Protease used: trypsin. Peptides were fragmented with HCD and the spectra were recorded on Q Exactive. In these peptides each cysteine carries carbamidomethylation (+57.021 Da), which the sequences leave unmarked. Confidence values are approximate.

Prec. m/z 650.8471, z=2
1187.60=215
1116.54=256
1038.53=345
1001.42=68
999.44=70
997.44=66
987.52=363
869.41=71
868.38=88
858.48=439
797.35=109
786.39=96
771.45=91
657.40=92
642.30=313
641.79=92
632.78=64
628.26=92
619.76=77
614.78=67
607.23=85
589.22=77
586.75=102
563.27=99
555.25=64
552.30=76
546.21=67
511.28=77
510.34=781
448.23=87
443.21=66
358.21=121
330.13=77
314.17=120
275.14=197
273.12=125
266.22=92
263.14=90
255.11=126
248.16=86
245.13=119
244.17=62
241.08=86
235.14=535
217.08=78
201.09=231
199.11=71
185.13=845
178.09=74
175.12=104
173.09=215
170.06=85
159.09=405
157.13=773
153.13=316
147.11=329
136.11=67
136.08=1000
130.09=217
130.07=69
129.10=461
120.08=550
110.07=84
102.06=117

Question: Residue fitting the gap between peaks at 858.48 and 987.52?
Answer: Subtraction gives 129.04, which matches the residue mass of glutamate (E) (129.04).

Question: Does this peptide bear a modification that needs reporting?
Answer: Yes. What should be reported: a heavy SILAC label on K11.

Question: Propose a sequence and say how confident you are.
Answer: IAEESNFPFIK[+6.0201], probability 0.99

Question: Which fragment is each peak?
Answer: 185.13 = b2, 510.34 = y4, 157.13 = a2, 120.08 = immonium F, 858.48 = y7, 987.52 = y8, 153.13 = y1, 201.09 = AE internal, 173.09 = AE-CO internal, 1187.60 = y10, 358.21 = PFI internal, 314.17 = b3, 245.13 = FP internal, 102.06 = immonium E, 657.40 = y5, 266.22 = y2, 771.45 = y6, 217.08 = ES internal, 330.13 = AEE internal, 136.11 = y1-NH3, 443.21 = b4

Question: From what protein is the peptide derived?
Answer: Vesicle-fusing ATPase (Nsf, P46460), residues 556 to 566.